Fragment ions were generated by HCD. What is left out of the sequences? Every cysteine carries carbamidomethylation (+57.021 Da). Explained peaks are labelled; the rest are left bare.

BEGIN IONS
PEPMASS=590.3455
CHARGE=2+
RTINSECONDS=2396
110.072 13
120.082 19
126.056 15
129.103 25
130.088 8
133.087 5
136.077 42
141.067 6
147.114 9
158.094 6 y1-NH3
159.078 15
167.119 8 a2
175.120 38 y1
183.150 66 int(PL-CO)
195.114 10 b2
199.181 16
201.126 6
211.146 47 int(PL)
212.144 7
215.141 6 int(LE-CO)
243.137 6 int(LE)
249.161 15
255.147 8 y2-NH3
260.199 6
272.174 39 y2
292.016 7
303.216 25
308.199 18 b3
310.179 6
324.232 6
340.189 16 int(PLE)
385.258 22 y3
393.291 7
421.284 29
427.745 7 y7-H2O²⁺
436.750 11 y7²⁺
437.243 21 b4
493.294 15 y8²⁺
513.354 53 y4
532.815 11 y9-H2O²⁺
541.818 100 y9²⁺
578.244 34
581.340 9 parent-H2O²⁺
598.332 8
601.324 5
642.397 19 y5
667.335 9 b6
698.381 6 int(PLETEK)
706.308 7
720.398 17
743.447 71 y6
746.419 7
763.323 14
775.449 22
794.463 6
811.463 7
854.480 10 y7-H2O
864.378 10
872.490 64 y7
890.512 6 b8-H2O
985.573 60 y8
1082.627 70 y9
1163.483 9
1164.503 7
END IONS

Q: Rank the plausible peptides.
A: PPLETEKLPR
Match confidence: confident
Competing matches: none in contention